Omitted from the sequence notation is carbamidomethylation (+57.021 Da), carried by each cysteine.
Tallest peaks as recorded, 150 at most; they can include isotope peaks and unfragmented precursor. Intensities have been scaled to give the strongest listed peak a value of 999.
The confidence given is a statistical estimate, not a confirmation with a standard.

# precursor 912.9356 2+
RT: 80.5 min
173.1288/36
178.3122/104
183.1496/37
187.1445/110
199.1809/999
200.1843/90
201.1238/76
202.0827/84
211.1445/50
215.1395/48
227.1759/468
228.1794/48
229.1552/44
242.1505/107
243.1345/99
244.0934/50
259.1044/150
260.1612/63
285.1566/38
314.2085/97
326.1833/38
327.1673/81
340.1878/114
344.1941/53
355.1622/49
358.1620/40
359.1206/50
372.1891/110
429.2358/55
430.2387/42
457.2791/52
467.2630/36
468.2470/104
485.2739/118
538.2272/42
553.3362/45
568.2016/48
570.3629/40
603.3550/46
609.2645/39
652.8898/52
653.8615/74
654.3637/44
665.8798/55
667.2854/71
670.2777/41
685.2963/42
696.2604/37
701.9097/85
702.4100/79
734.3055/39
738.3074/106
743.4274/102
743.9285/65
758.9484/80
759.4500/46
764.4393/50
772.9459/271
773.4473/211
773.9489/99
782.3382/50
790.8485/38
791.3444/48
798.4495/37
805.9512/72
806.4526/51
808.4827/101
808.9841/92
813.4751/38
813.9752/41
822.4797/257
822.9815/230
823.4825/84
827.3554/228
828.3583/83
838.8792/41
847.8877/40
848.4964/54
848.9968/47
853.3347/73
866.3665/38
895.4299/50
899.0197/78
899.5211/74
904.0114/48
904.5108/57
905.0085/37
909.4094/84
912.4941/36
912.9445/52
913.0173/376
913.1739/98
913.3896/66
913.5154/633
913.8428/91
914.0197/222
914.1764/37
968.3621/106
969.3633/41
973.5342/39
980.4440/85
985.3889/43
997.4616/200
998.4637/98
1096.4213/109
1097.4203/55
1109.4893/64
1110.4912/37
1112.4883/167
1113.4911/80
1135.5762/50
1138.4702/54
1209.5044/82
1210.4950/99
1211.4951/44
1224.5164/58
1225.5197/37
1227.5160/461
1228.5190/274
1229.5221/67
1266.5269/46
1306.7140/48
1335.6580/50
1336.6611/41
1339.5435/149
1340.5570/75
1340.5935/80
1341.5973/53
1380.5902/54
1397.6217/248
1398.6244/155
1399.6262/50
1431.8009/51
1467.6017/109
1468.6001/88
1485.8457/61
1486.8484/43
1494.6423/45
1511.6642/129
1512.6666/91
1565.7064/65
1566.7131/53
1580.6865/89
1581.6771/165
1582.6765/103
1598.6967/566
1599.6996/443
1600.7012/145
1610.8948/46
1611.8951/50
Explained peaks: 173.1288 [int IS-CO], 199.1809 [a2], 200.1843 [a2 M+1], 201.1238 [int IS], 202.0827 [int SN], 227.1759 [b2], 228.1794 [b2 M+1], 242.1505 [y2-H2O], 243.1345 [y2-NH3], 244.0934 [int DQ], 259.1044 [int SNG], 260.1612 [y2], 285.1566 [int NGI], 314.2085 [b3], 358.1620 [y3-NH3], 359.1206 [int DDQ], 372.1891 [int ISNG], 457.2791 [a5], 467.2630 [b5-H2O], 468.2470 [b5-NH3], 485.2739 [b5], 790.8485 [y15-H2O(2+)], 791.3444 [y15-NH3(2+)], 827.3554 [y7], 828.3583 [y7 M+1], 838.8792 [b16-NH3(2+)], 847.8877 [y16-NH3(2+)], 997.4616 [y9], 998.4637 [y9 M+1], 1112.4883 [y10], 1113.4911 [y10 M+1], 1135.5762 [b11], 1209.5044 [y11-H2O], 1210.4950 [y11-NH3], 1211.4951 [y11-NH3 M+1], 1227.5160 [y11], 1228.5190 [y11 M+1], 1229.5221 [y11 M+2], 1335.6580 [b13], 1336.6611 [b13 M+1], 1340.5935 [y12], 1341.5973 [y12 M+1], 1380.5902 [y13-NH3], 1397.6217 [y13], 1398.6244 [y13 M+1], 1399.6262 [y13 M+2], 1494.6423 [y14-NH3], 1511.6642 [y14], 1512.6666 [y14 M+1], 1565.7064 [b15], 1566.7131 [b15 M+1], 1580.6865 [y15-H2O], 1581.6771 [y15-NH3], 1582.6765 [y15-NH3 M+1], 1598.6967 [y15], 1599.6996 [y15 M+1], 1600.7012 [y15 M+2]
Best candidate: IISNGIDDGLHAEDDQL
Match probability: 99%
Elemental formula: C76H121N21O31
Calculated monoisotopic mass: 1823.8537 Da
Mass error: +1.6 ppm
Matched intensity: 50%
Taxon: Homo sapiens

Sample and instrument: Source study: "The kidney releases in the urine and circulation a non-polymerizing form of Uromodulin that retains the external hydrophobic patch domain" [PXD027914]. Material from Homo sapiens was analysed. Experimental condition: method: Orbitrap Fusion Lumos, chymotrypsin digest, EThcD. The peptides result from digestion with chymotrypsin. MS2 fragmentation method: HCD.